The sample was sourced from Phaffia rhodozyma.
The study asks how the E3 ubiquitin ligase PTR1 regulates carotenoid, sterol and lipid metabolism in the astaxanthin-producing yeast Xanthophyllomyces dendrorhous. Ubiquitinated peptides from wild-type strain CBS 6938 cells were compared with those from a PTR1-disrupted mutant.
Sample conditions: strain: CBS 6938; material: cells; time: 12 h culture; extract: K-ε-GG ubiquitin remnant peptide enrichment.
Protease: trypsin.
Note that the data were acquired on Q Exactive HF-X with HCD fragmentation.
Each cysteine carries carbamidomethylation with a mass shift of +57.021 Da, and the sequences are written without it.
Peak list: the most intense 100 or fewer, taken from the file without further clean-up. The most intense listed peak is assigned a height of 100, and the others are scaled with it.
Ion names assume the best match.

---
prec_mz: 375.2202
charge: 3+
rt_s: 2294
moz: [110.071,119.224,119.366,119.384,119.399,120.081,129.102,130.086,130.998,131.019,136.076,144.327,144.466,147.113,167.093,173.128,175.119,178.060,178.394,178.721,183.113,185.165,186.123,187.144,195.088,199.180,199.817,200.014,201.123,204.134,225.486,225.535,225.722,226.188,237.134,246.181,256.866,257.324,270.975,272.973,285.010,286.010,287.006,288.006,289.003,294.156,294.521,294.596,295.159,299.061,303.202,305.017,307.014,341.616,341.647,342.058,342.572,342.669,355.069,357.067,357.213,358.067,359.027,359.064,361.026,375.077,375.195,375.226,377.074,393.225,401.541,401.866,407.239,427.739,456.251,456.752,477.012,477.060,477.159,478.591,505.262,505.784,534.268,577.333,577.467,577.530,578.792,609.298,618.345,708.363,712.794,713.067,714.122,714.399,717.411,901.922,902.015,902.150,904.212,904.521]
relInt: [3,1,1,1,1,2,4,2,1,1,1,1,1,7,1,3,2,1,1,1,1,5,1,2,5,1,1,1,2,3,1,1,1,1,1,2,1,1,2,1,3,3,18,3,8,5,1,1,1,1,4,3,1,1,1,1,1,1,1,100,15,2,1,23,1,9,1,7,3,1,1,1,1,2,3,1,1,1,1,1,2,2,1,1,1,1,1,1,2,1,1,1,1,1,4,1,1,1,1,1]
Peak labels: y1 +K 147.113, y2 +G 204.134, y3 +V 303.202, y5 +SD 505.262, y6 +L 618.345, y7 +V 717.411, y8^2 +H 427.739, y9^2 +G 456.251, y10^2 +V 505.784, b4 407.239, y1-H2O 129.102, y1-NH3 130.086, y2-H2O 186.123, a2 185.165, immonium H 110.071, y9^2 M+1 456.752
Shortlist: {"LVGHVLSDVGK": 0.99}
Modified residues: none
Monoisotopic mass: 1122.6397 Da
Mass error: -0.8 ppm
Intensity explained: 14%
From protein: Eukaryotic translation initiation factor 2 subunit gamma (A0A0F7SUW6)
Residues: 350-360
Taxon: Phaffia rhodozyma
Observed mass: 1122.639 Da
Stretches of unproven order: S7-D8